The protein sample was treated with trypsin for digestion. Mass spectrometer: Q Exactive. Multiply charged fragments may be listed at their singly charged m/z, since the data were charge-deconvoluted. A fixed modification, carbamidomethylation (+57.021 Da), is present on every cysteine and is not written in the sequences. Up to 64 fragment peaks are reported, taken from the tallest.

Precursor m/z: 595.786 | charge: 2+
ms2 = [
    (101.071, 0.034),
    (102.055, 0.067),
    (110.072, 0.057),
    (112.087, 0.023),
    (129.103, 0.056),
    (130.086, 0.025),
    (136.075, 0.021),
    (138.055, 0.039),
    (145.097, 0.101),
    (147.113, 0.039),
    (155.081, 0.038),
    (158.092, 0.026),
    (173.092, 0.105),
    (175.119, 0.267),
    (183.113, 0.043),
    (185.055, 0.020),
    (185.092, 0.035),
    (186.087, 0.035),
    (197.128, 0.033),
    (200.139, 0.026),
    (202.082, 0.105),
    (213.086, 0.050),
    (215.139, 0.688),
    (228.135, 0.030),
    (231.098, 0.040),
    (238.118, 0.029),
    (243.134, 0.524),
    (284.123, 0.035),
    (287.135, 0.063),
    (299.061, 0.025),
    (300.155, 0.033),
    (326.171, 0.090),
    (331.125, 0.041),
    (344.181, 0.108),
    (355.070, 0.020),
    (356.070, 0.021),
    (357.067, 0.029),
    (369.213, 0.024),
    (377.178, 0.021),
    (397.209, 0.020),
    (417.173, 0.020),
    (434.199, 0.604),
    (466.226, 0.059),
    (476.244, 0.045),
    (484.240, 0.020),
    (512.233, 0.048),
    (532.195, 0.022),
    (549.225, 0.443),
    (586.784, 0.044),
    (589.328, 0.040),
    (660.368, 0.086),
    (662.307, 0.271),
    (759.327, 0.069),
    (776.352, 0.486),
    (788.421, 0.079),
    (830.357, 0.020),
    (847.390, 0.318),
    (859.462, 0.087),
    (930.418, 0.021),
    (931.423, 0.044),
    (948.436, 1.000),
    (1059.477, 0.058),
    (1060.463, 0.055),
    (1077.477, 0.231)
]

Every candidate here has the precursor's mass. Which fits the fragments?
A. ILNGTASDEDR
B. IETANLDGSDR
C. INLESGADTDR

B

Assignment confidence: 99%
Assigned peaks: 175.12: y1, 377.18: y3, 434.20: y4, 549.23: y5, 662.31: y6, 776.35: y7, 847.39: y8, 948.44: y9, 1077.48: y10, 243.13: b2, 344.18: b3, 158.09: y1-NH3, 417.17: y4-NH3, 532.20: y5-NH3, 759.33: y7-NH3, 830.36: y8-NH3, 930.42: y9-H2O, 1059.48: y10-H2O, 326.17: b3-H2O, 397.21: b4-H2O, 512.23: b5-NH3, 215.14: a2, 586.78: parent-H2O²⁺, 145.10: internal TA-CO, 155.08: internal TA-H2O, 173.09: internal TA, 186.09: internal AN, 200.14: internal NL-CO, 213.09: internal ET-H2O, 228.14: internal NL, 231.10: internal ET, 287.14: internal TAN, 102.06: Imm-E, 112.09: Imm-R-NH3